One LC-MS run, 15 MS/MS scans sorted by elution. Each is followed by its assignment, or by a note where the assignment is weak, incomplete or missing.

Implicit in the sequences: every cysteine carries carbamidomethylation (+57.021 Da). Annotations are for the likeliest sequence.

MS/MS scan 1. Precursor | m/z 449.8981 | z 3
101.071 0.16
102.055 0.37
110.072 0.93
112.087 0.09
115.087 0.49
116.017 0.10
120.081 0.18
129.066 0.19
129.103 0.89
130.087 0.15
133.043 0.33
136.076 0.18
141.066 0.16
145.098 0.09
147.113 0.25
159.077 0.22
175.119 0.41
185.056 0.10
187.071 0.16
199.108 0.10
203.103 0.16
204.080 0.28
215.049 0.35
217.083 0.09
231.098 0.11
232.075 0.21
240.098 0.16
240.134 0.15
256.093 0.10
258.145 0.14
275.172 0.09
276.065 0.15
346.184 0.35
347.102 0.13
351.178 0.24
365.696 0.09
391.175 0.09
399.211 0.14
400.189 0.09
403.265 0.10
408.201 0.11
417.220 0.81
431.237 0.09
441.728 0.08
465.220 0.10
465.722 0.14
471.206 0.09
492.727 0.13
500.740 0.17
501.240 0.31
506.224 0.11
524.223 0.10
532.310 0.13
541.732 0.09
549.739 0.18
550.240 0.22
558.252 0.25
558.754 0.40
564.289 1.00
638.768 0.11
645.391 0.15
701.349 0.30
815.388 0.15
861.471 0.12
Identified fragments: a1 = 101.07; imm. E = 102.06; y1-H2O = 129.10; y1-NH3 = 130.09; y1 = 147.11; b2-NH3 = 240.10; y2-NH3 = 258.15; y2 = 275.17; y3 = 403.27; y7++ = 431.24; y4 = 532.31; y5 = 645.39; y7 = 861.47
Candidates, best first:
1) QQTESELEKQK (90%)
Mods: none
Mass error: +3.5 ppm
Matched intensity: 20%
Backbone bonds with an ion: 6 of 10
Observed mass: 1346.672 Da
Termini: one end was not made by the enzyme

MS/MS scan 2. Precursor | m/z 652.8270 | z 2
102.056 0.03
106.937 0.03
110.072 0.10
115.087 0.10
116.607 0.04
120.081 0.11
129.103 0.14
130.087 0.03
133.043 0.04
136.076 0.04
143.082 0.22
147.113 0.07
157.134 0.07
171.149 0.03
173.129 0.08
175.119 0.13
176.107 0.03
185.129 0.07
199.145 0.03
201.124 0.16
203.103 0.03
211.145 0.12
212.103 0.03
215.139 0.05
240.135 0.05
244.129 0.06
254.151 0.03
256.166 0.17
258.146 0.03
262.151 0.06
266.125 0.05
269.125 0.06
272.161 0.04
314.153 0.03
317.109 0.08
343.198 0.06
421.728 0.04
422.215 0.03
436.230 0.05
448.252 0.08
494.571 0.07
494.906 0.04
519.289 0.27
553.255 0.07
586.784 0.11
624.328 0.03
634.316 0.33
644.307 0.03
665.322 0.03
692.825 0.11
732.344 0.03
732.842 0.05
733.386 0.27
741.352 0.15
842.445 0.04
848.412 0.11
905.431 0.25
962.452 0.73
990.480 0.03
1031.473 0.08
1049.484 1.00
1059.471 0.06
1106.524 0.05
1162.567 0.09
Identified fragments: a2 = 115.09; b2 = 143.08; internal AL-CO = 157.13; internal LS-CO = 173.13; y1 = 175.12; internal AL = 185.13; internal LS = 201.12; internal LSG-H2O = 240.14; internal ALS-H2O = 254.15; b3 = 256.17; internal LSG = 258.15; y2 = 262.15; internal ALS = 272.16; internal SGGD = 317.11; b4 = 343.20; y4 = 448.25; y5 = 519.29; y6 = 634.32; prec-NH3++ = 644.31; y7 = 733.39; y8 = 848.41; y9 = 905.43; y10 = 962.45; y11-H2O = 1031.47; y11 = 1049.48; y12 = 1162.57
Candidates, best first:
1) AALSGGDVDASVSR (99%)
Mods: none
Mass error: +2.0 ppm
Matched intensity: 69%
Backbone bonds with an ion: 11 of 13
Observed mass: 1303.639 Da
Termini: one end was not made by the enzyme

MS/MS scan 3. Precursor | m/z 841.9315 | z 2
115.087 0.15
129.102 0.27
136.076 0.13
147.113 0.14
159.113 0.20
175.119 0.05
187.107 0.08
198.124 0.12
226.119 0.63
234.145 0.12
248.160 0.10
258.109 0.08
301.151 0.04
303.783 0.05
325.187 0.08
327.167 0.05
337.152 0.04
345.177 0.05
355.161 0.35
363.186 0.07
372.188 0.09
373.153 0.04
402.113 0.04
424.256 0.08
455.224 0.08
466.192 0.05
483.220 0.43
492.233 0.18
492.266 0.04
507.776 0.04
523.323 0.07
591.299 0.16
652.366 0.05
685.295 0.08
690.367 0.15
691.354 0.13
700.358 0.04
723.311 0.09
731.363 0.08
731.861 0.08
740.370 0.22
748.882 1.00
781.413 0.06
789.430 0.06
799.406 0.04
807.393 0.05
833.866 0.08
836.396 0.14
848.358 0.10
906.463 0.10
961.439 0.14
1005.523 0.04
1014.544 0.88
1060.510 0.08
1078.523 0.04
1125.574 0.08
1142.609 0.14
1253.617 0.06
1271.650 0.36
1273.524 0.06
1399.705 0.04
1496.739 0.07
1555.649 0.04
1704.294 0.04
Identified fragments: y1-H2O = 129.10; y1 = 147.11; a2 = 159.11; b2 = 187.11; internal PQ-CO = 198.12; internal PQ = 226.12; y2 = 234.15; internal QE = 258.11; internal VPQ = 325.19; internal PQE-H2O = 337.15; y3-H2O = 345.18; internal PQE = 355.16; y3 = 363.19; internal PQVV = 424.26; internal PQEQ = 483.22; y4 = 492.23; y9++ = 507.78; internal PQVVV = 523.32; y5 = 591.30; internal PQVVVE = 652.37; y6 = 690.37; y12-H2O++ = 691.35; y12++ = 700.36; y13-NH3++ = 740.37; y13++ = 748.88; y7 = 789.43; y9 = 1014.54; y10-NH3 = 1125.57; y10 = 1142.61; y11 = 1271.65; y12 = 1399.71; y13 = 1496.74
Candidates, best first:
1) SVPQEQPQVVVEESK (99%)
Mods: none
Mass error: -2.3 ppm
Matched intensity: 73%
Backbone bonds with an ion: 12 of 14
Observed mass: 1681.848 Da
Termini: one end was not made by the enzyme

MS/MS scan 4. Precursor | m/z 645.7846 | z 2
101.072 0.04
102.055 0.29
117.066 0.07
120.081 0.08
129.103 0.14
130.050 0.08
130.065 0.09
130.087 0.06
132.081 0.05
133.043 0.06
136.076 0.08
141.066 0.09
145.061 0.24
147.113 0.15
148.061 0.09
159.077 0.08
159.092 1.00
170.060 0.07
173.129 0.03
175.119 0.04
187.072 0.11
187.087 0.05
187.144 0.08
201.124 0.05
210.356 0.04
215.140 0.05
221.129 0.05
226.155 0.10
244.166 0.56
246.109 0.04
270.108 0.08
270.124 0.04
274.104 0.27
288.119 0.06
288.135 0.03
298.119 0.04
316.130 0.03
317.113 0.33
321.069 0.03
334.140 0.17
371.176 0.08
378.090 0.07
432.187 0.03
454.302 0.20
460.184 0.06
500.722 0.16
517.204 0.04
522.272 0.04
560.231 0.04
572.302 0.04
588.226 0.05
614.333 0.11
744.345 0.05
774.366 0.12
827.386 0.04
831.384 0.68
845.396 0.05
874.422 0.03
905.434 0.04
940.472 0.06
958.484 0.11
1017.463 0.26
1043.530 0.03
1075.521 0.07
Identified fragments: imm. E = 102.06; a2 = 117.07; y1-H2O = 129.10; y1-NH3 = 130.09; imm. C(cam) = 133.04; b2 = 145.06; y1 = 147.11; internal GE-CO = 159.08; imm. W = 159.09; internal GE = 187.07; y2-H2O = 226.16; y2 = 244.17; a3 = 246.11; b3 = 274.10; internal EW-CO = 288.14; internal EW-H2O = 298.12; internal EW = 316.13; internal CC = 321.07; internal CPL = 371.18; internal GCC = 378.09; a4 = 432.19; y4 = 454.30; b4 = 460.18; y8-NH3++ = 500.72; b5 = 517.20; y5 = 614.33; y6 = 774.37; y7 = 831.38; y8 = 1017.46
Candidates, best first:
1) SGEWGCCPLPK (99%)
Mods: only the fixed ones
Mass error: +1.1 ppm
Matched intensity: 68%
Backbone bonds with an ion: 8 of 10
Observed mass: 1289.555 Da
Termini: one end was not made by the enzyme

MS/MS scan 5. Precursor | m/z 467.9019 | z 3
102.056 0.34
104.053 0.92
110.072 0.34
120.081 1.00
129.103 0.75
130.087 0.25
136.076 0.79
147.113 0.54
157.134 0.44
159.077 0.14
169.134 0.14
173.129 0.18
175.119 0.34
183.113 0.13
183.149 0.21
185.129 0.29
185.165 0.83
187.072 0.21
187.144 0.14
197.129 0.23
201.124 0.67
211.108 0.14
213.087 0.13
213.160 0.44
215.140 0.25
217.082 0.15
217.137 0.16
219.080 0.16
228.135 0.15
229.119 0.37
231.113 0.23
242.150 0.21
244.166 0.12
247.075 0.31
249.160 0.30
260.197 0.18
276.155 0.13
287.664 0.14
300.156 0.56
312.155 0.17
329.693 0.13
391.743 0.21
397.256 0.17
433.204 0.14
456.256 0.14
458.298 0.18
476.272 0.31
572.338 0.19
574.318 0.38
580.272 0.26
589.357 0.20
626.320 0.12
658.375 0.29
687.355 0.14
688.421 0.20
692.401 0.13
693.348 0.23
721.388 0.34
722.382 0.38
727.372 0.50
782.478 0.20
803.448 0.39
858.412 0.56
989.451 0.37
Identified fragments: imm. M = 104.05; imm. H = 110.07; y1-H2O = 129.10; y1-NH3 = 130.09; y1 = 147.11; a2 = 157.13; b2 = 185.13; y2 = 260.20; b3 = 300.16; y3 = 397.26; y5 = 626.32; y6 = 727.37; y7 = 858.41; y8 = 989.45
Candidates, best first:
1) IADLMMTNDHLK (99%)
Mods: none
Mass error: +3.3 ppm
Matched intensity: 31%
Backbone bonds with an ion: 9 of 11
Observed mass: 1400.684 Da
Termini: one end was not made by the enzyme

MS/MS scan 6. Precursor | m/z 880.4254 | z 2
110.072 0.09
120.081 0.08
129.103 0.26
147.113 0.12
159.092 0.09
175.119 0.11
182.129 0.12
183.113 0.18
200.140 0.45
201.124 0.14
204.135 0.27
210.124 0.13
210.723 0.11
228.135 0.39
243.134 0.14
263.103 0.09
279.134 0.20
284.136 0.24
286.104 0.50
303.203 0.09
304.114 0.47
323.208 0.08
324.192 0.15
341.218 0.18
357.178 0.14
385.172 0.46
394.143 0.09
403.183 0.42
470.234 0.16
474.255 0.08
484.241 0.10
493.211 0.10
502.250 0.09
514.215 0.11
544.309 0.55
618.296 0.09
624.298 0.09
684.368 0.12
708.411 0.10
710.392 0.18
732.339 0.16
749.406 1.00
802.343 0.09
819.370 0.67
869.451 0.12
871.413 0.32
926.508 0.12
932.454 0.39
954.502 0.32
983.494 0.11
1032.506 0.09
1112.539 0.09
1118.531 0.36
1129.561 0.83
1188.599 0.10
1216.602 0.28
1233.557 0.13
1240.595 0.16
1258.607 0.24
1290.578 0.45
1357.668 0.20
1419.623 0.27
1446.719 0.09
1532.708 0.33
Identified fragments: imm. W = 159.09; y1 = 175.12; a2 = 200.14; b2-H2O = 210.12; b2 = 228.14; b3-H2O = 323.21; b3-NH3 = 324.19; b3 = 341.22; y5 = 618.30; b6-H2O = 624.30; y6 = 732.34; y7-NH3 = 802.34; y7 = 819.37; prec-H2O++ = 871.41; y8 = 932.45; y9 = 1118.53; y10 = 1233.56; y11 = 1290.58; y12 = 1419.62; y13 = 1532.71
Candidates, best first:
1) QVLEGDWLSNNNSQR (99%)
Mods: none
Mass error: +4.4 ppm
Matched intensity: 34%
Backbone bonds with an ion: 10 of 14
Observed mass: 1758.836 Da
Termini: one end was not made by the enzyme

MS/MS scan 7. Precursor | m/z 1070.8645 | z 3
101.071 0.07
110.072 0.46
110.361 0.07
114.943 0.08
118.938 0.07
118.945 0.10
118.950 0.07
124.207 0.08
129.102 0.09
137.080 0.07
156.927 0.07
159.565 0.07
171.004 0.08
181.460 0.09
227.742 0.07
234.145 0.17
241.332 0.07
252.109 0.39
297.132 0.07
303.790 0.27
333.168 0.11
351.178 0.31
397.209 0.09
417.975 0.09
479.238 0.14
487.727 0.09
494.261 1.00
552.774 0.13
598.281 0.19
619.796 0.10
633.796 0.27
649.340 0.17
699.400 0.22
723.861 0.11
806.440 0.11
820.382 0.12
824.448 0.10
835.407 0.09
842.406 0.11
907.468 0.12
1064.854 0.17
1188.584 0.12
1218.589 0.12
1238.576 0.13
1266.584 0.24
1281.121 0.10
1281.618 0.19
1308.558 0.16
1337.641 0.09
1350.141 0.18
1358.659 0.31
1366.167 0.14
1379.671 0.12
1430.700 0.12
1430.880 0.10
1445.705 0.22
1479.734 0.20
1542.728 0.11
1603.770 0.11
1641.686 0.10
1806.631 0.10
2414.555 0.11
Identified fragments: imm. Q = 101.07; imm. H = 110.07; y1-H2O = 129.10; y2 = 234.15; b2 = 252.11; b3-H2O = 333.17; b3 = 351.18; y3 = 397.21; b4 = 479.24; y4 = 494.26; b11++ = 598.28; b12++ = 633.80; b6 = 649.34; y7 = 820.38; b8 = 835.41; prec-NH3+++ = 1064.85; y10 = 1218.59; b12 = 1266.58; y24++ = 1281.12; y24++ 13C = 1281.62; b26-NH3++ = 1350.14; b26++ = 1358.66; y26++ = 1366.17; b13 = 1379.67; y13 = 1445.71; y28++ = 1479.73; y15 = 1603.77
Candidates, best first:
1) HNVQGLGESCIALVQSAGAVQNRPNDPYSK at M+1 (95%)
Mods: only the fixed ones
Matched intensity: 61%
Backbone bonds with an ion: 15 of 29
Observed mass: 3209.572 Da (M+1 peak)

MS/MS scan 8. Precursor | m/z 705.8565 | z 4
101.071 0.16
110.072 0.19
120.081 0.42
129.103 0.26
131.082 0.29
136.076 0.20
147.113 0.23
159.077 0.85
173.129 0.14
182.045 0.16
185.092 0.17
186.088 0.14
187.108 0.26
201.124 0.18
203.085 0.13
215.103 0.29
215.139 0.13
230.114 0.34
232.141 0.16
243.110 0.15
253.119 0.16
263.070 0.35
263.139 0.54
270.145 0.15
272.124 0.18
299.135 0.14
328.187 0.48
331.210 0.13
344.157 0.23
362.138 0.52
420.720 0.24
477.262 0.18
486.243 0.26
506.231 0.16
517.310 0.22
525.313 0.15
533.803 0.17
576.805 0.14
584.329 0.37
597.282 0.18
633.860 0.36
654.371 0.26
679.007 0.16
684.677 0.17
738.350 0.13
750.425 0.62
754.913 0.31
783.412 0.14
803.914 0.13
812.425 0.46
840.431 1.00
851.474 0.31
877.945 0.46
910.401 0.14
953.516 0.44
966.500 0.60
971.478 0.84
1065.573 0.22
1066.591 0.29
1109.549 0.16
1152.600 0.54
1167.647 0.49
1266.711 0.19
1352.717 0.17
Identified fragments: imm. Q = 101.07; imm. H = 110.07; imm. F = 120.08; y1-H2O = 129.10; a2 = 131.08; y1 = 147.11; b2 = 159.08; b3 = 230.11; internal GAN = 243.11; internal VGD = 272.12; b4 = 344.16; y4 = 525.31; y10++ = 576.81; y6 = 750.43; y7 = 851.47; y8 = 966.50; y9 = 1065.57; y10 = 1152.60; y12 = 1352.72
Candidates, best first:
1) TGANPGFHEAVGDTLSLSVDTPQHLQK at M+1 (90%)
Mods: none
Matched intensity: 33%
Backbone bonds with an ion: 11 of 26
Observed mass: 2819.397 Da (M+1 peak)

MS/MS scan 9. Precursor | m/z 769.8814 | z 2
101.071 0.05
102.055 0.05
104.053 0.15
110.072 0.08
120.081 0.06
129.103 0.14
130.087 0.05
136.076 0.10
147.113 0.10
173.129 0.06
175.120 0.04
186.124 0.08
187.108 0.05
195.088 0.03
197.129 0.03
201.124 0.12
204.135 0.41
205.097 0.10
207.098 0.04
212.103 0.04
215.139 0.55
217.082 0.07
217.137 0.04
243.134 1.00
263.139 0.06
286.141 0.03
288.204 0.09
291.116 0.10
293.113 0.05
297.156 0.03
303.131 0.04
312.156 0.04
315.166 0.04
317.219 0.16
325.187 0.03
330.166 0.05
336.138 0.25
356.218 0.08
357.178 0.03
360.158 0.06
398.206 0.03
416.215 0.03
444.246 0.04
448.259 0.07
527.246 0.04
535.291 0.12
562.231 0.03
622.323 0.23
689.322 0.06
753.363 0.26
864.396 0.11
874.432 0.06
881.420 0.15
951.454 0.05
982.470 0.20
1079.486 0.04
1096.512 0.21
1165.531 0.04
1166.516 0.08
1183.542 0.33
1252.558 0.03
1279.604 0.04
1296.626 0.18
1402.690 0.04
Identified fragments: imm. Q = 101.07; imm. E = 102.06; imm. M = 104.05; y1-H2O = 129.10; y1-NH3 = 130.09; y1 = 147.11; internal LS-CO = 173.13; y2-H2O = 186.12; y2-NH3 = 187.11; internal LS = 201.12; y2 = 204.14; a2 = 215.14; b2 = 243.13; internal LSN-H2O = 297.16; internal SNT = 303.13; internal ELS-H2O = 312.16; internal LSN = 315.17; y3 = 317.22; internal ELS = 330.17; b3 = 356.22; internal LSNT = 416.22; y4 = 448.26; y5 = 535.29; y6 = 622.32; y7 = 753.36; y8-NH3 = 864.40; y8 = 881.42; y9 = 982.47; y10-NH3 = 1079.49; y10 = 1096.51; y11-H2O = 1165.53; y11-NH3 = 1166.52; y11 = 1183.54; y12-NH3 = 1279.60; y12 = 1296.63
Candidates, best first:
1) LELSNTQMSSMIGK (99%)
Mods: none
Mass error: +0.2 ppm
Matched intensity: 76%
Backbone bonds with an ion: 12 of 13
Observed mass: 1537.748 Da
Termini: one end was not made by the enzyme

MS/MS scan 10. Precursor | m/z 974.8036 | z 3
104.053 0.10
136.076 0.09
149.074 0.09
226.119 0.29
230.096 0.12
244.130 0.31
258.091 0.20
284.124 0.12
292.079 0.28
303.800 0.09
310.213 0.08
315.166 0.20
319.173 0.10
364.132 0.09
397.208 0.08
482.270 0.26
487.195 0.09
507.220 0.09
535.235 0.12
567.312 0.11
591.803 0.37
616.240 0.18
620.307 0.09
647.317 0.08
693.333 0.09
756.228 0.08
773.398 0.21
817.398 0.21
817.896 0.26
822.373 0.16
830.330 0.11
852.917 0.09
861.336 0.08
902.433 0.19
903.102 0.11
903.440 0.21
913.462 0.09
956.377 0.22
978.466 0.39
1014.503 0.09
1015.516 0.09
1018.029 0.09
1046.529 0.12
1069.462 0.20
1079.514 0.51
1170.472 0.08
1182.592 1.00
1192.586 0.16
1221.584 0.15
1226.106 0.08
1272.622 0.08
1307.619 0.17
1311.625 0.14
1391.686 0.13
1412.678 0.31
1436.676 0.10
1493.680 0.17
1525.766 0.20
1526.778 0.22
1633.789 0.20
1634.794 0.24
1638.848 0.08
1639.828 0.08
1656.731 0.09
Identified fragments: internal EGP = 284.12; internal PGEI = 397.21; internal PCTQ = 487.20; y4 = 507.22; y11++ = 591.80; internal PCTQE = 616.24; y5 = 620.31; y12-H2O++ = 647.32; b7 = 830.33; y25+++ = 903.10; y25+++ 13C = 903.44; y8 = 913.46; y9 = 1014.50; y19++ = 1018.03; y20++ = 1046.53; b11 = 1170.47; y11 = 1182.59; y12 = 1311.63; y13 = 1412.68; y14 = 1525.77; y14 13C = 1526.78; y15 = 1638.85
Candidates, best first:
1) VDPCTQEGPGEIIITEPATGHVLCEAK at M+1 (80%)
2) VDPCTQ(deam)EGPGEIIITEPATGHVLCEAK (10%)
Observed mass: 2921.389 Da (M+1 peak)

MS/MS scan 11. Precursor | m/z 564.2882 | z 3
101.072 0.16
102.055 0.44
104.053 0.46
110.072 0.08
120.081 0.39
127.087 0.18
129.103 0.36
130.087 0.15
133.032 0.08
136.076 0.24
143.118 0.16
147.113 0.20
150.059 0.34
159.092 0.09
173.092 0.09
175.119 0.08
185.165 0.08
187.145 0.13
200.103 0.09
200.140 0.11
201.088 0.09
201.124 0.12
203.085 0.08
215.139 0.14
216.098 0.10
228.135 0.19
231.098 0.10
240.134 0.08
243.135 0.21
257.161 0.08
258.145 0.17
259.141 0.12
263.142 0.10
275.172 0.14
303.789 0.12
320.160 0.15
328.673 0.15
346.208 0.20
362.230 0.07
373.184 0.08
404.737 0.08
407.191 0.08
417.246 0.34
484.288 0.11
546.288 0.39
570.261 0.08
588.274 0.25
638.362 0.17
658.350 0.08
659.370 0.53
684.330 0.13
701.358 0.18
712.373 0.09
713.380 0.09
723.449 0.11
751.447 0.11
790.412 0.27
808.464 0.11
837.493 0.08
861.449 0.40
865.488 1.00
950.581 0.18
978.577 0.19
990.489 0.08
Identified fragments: imm. Q = 101.07; imm. E = 102.06; imm. M = 104.05; y1-H2O = 129.10; y1-NH3 = 130.09; y1 = 147.11; y2-H2O = 257.16; y2-NH3 = 258.15; b2 = 259.14; y2 = 275.17; y3 = 346.21; b3 = 373.18; b7-NH3++ = 407.19; y4 = 417.25; y5 = 546.29; b5-H2O = 570.26; b5 = 588.27; y6 = 659.37; b6-NH3 = 684.33; b6 = 701.36; y7 = 790.41; y8 = 861.45; y9 = 990.49
Candidates, best first:
1) (carb)-SKNTNLEAMLEAAQK (85%)
2) anything else (15%)
Mods: carbamylation on the N-terminus
Mass error: +4.2 ppm
Matched intensity: 46%
Backbone bonds with an ion: 12 of 14
Observed mass: 1689.843 Da

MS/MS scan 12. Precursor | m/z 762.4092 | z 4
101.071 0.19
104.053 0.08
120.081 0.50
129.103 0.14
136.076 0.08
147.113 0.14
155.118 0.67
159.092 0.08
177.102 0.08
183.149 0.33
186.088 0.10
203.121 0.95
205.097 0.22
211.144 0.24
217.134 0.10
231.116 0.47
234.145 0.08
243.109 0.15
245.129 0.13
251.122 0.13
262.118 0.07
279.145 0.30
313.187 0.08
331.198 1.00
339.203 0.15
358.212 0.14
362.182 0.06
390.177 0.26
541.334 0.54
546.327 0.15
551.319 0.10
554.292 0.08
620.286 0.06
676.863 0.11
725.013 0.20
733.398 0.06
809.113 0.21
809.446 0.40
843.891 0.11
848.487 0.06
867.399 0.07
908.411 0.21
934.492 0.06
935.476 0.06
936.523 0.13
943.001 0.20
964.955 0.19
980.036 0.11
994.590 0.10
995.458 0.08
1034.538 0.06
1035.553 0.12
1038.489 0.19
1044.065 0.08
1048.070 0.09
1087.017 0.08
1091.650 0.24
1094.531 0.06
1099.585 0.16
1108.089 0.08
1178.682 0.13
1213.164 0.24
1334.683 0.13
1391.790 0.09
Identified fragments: imm. Q = 101.07; imm. M = 104.05; imm. F = 120.08; y1-H2O = 129.10; y1 = 147.11; internal FG-CO = 177.10; internal PI-CO = 183.15; internal GQ = 186.09; a2 = 203.12; internal FG = 205.10; internal PI = 211.14; internal PF-CO = 217.13; b2 = 231.12; y2 = 234.15; internal GGQ = 243.11; internal PF = 245.13; internal FGG = 262.12; y3-H2O = 313.19; y3 = 331.20; internal QPI = 339.20; internal FGGQ = 390.18; y5 = 541.33; y10++ = 546.33; internal PPKID = 551.32; internal PIQQS = 554.29; b6 = 620.29; y22+++ = 809.11; y22+++ 13C = 809.45; y17++ = 936.52; y18++ = 980.04; y9 = 994.59; y19-NH3++ = 1035.55; y19++ = 1044.07; y10 = 1091.65; y20-NH3++ = 1099.59; y20++ = 1108.09; y11 = 1178.68; y22++ = 1213.16; y13 = 1391.79
Candidates, best first:
1) VMFGGQPIQQSPFHVNVSPPKIDPIPSK at M+2 (99%)
Mods: none
Matched intensity: 71%
Backbone bonds with an ion: 14 of 27
Observed mass: 3045.608 Da (M+2 peak)

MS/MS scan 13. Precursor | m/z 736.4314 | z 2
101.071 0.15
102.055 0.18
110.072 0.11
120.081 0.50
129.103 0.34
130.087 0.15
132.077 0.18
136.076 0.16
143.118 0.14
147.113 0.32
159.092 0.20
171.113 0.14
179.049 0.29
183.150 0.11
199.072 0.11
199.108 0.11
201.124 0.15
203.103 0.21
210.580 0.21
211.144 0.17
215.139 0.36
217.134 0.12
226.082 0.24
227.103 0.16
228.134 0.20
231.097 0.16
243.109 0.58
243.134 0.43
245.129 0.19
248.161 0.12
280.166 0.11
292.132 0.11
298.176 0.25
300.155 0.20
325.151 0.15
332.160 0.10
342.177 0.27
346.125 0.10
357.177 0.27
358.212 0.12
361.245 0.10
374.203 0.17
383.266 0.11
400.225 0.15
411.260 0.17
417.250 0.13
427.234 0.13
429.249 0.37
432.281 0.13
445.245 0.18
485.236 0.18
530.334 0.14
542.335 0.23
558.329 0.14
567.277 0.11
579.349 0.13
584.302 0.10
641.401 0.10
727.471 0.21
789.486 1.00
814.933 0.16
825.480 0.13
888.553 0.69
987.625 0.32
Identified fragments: imm. Q = 101.07; imm. E = 102.06; imm. F = 120.08; y1-H2O = 129.10; y1-NH3 = 130.09; y1 = 147.11; a2 = 215.14; b2 = 243.13; y2 = 248.16; internal NQV = 342.18; b3 = 357.18; internal PIF = 358.21; y3 = 361.25; internal PIFA = 429.25; y4 = 432.28; b4 = 485.24; internal PIFAI = 542.34; b5-NH3 = 567.28; y5 = 579.35; b5 = 584.30; y7 = 789.49; y8 = 888.55; y9 = 987.63
Candidates, best first:
1) LENQVVPIFAITK (99%)
Mods: none
Mass error: +2.5 ppm
Matched intensity: 49%
Backbone bonds with an ion: 10 of 12
Observed mass: 1470.848 Da
Termini: one end was not made by the enzyme

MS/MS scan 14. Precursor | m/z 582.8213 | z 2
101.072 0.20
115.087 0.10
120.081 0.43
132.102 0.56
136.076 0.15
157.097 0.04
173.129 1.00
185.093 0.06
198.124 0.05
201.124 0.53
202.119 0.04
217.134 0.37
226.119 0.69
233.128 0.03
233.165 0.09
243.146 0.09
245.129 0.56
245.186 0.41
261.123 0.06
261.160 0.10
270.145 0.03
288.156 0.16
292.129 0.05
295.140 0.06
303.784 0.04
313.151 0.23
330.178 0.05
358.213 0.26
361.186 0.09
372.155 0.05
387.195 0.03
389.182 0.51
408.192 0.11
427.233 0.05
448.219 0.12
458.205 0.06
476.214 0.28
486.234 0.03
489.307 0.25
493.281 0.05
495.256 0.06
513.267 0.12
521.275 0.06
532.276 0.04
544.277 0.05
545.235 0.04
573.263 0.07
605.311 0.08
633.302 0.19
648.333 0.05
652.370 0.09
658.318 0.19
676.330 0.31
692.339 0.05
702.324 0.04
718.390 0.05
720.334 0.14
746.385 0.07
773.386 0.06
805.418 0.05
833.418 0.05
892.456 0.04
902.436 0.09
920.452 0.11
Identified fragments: imm. Q = 101.07; imm. F = 120.08; y1 = 132.10; imm. Y = 136.08; internal SP-CO = 157.10; a2 = 173.13; internal SP = 185.09; internal PQ-CO = 198.12; b2 = 201.12; internal PF-CO = 217.13; internal PQ = 226.12; internal YP-CO = 233.13; internal FL-CO = 233.17; internal PF = 245.13; y2 = 245.19; internal YP = 261.12; internal FL = 261.16; b3-H2O = 270.15; b3 = 288.16; internal QY = 292.13; internal SPQ-H2O = 295.14; internal SPQ = 313.15; internal PFL = 358.21; internal PQY = 389.18; internal YPF = 408.19; internal SPQY = 476.21; internal PQYP = 486.23; y4 = 489.31; b5-H2O = 495.26; b5 = 513.27; internal YPFL = 521.28; internal PQYPF = 633.30; a6 = 648.33; y5 = 652.37; b6-H2O = 658.32; b6 = 676.33; internal PQYPFL = 746.39; b7 = 773.39; a8 = 892.46; b8-H2O = 902.44; b8 = 920.45
Candidates, best first:
1) SISPQYPFLL (99%)
Mods: none
Mass error: +4.6 ppm
Matched intensity: 86%
Backbone bonds with an ion: 7 of 9
Observed mass: 1163.628 Da
Termini: one end was not made by the enzyme

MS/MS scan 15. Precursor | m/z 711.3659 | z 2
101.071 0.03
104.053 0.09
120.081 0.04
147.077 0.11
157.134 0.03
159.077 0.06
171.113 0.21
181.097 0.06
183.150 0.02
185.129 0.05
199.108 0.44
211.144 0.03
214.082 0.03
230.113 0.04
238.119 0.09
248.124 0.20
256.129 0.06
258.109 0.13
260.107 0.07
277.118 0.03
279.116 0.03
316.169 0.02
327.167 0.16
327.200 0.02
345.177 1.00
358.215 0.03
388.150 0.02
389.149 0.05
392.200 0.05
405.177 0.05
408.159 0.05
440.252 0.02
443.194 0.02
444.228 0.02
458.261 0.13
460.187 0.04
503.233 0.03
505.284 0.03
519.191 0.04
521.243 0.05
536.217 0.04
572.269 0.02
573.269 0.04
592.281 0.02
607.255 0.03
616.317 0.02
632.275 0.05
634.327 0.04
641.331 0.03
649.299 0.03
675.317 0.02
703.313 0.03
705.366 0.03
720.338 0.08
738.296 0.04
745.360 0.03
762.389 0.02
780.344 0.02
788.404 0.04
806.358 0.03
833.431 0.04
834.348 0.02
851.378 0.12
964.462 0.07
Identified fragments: imm. Q = 101.07; imm. M = 104.05; imm. F = 120.08; y2 = 147.08; a2 = 157.13; internal TG = 159.08; internal PT-CO = 171.11; internal PT-H2O = 181.10; internal LP-CO = 183.15; b2 = 185.13; internal PT = 199.11; internal LP = 211.14; y3-H2O = 230.11; internal PTG-H2O = 238.12; y3 = 248.12; internal PTG = 256.13; internal QE = 258.11; internal MQ = 260.11; internal EF = 277.12; internal FM = 279.12; b3 = 316.17; y4-H2O = 327.17; y4 = 345.18; internal MLL = 358.22; internal MQE = 389.15; internal FML = 392.20; internal QEF = 405.18; internal EFM = 408.16; y5-H2O = 440.25; b4 = 444.23; y5 = 458.26; internal AMQE = 460.19; internal FMLL = 505.28; internal EFML = 521.24; internal MQEF = 536.22; b5 = 573.27; b6-NH3 = 703.31; b6 = 720.34; b7-NH3 = 834.35; b7 = 851.38; b8 = 964.46
Candidates, best first:
1) LAMQEFMLLPTGA (99%)
Mods: none
Mass error: +5.5 ppm
Matched intensity: 85%
Backbone bonds with an ion: 10 of 12
Observed mass: 1420.717 Da
Termini: one end was not made by the enzyme

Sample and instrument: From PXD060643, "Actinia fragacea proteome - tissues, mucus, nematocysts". The biological source of the sample is Actinia fragacea. Conditions of this sample: extract: SDT buffer protein extract, trypsin digest. The digestion used trypsin. For these measurements the instrument was Q Exactive HF and fragmentation was done by HCD.